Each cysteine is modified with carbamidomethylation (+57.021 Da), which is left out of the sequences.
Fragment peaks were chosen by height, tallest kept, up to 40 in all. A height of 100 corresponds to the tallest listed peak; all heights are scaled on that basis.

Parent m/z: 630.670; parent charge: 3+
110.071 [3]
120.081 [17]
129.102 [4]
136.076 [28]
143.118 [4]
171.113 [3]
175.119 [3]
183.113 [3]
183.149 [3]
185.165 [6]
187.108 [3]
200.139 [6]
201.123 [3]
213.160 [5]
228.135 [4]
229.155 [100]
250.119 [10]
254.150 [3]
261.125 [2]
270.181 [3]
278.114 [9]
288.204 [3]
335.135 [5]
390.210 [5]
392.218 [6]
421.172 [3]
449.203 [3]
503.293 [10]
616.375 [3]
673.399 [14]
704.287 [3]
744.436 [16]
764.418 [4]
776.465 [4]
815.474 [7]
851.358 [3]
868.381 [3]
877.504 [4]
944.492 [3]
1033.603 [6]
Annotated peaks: 175.119 = y(1), 185.165 = a(2), 213.160 = b(2), 270.181 = b(3), 390.210 = y(3), 503.293 = y(4), 616.375 = y(5), 673.399 = y(6), 744.436 = y(7), 815.474 = y(8), 944.492 = b(9)
Candidates, best first:
1. VLGISCVTNMAAGILSQR: high
Formula: C79H140N24O25S2
Monoisotopic mass: 1888.9863 Da
Intensity explained: 23%
Bonds covered: 10 of 17
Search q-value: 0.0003
Measured neutral mass: 1888.988 Da
Residues the ladder does not order: V1-L2, I4-N9, S16-Q17

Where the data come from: Digestion of the proteins employed trypsin. Fragmentation by HCD; spectra measured on Orbitrap Exploris 480.